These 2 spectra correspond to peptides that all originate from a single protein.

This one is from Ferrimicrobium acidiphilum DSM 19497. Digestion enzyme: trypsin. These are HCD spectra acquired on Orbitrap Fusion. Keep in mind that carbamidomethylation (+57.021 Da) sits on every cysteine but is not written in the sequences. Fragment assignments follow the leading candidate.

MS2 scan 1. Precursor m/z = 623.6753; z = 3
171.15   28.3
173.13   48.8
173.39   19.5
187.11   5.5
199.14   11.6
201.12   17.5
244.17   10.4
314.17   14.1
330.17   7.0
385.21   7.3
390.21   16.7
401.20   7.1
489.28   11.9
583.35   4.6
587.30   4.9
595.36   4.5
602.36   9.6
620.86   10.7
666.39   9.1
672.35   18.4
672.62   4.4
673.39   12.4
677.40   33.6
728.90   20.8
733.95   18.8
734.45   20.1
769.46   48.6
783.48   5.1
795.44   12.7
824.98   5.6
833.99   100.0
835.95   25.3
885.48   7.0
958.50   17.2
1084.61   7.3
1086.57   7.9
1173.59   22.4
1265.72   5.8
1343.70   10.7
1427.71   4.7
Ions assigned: 171.15 is a2, 199.14 is b2, 244.17 is y2, 314.17 is b3, 385.21 is internal DVLG, 583.35 is b6, 587.30 is y10^2, 595.36 is y5, 666.39 is y6, 672.35 is y12^2, 728.90 is y13^2, 795.44 is y7, 835.95 is y15^2, 885.48 is y16^2, 958.50 is y8, 1086.57 is y9, 1173.59 is y10, 1343.70 is y12
Peptide: VVDVLGLSQYEATLHPK [near certain]
Probable co-eluting peptide: SIEAILRPNSLALVGASR, charge 3, m/z 623.03; its peaks: 201.12 is b2, 330.17 is b3, 390.21 is y4, 401.20 is b4, 489.28 is y5, 602.36 is y6, 783.48 is b7, 1084.61 is y11

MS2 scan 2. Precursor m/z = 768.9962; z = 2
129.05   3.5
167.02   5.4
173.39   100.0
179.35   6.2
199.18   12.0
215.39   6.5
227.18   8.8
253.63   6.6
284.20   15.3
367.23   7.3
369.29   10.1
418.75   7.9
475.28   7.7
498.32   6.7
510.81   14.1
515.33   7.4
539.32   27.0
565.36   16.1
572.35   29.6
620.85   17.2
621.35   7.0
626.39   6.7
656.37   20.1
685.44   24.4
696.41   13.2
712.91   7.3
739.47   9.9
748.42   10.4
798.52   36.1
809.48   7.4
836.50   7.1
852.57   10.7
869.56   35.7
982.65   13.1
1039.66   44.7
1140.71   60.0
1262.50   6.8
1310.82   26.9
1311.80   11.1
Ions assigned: 199.18 is a2, 227.18 is b2, 284.20 is b3, 498.32 is b5, 515.33 is y5, 572.35 is y6, 685.44 is y7, 739.47 is b8, 798.52 is y8, 869.56 is y9, 982.65 is y10, 1039.66 is y11, 1140.71 is y12, 1310.82 is y14
Peptide: LLGLTGLALLGGLVAR [near certain]

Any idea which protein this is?
Penicillin-binding protein PbpB (pbpB1, A0A0D8FXR8).

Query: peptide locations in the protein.
LLGLTGLALLGGLVAR (16-31), VVDVLGLSQYEATLHPK (77-93).

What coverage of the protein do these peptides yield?
They cover 33 of 691 residues (5%).